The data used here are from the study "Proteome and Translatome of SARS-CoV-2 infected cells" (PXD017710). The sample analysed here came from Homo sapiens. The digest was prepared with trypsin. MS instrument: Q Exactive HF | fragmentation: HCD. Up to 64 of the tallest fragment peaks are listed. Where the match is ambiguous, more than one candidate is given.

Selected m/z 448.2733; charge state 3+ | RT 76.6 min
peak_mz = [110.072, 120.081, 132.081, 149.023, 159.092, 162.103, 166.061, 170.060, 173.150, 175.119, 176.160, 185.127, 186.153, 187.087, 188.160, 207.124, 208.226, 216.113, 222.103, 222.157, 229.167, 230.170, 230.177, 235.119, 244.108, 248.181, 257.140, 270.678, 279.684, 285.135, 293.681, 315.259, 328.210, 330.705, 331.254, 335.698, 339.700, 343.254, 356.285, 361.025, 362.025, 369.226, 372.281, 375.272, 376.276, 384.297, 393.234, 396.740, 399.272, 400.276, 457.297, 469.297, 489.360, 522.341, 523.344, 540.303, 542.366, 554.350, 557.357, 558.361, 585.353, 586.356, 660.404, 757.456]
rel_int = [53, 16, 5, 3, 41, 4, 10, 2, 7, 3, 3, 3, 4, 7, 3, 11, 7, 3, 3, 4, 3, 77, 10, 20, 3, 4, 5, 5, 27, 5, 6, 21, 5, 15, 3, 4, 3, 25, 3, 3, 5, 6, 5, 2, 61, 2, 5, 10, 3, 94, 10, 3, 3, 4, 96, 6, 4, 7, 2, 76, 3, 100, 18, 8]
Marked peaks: 110.072 -> immonium H; 120.081 -> immonium F; 159.092 -> immonium W; 207.124 -> int. PH-CO; 216.113 -> int. GW-CO; 230.170 -> tag ion; 235.119 -> int. PH; 244.108 -> int. GW; 257.140 -> int. HF-CO; 285.135 -> int. HF; 315.259 -> a1; 330.705 -> y3 2+; 343.254 -> b1; 372.281 -> a2; 376.276 -> y1; 400.276 -> b2; 523.344 -> y2; 558.361 -> a3; 586.356 -> b3; 660.404 -> y3; 757.456 -> y4
Possible peptides:
  (tmt)-IGWPHFK(tmt) (high)
Mods: a TMT 6/10/11-plex tag on the N-terminus and a TMT 6/10/11-plex tag on K7
Calculated mass: 1341.7963 Da
Error: +1.3 ppm
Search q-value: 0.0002
Observed mass: 1341.798 Da
Residues the ladder does not order: none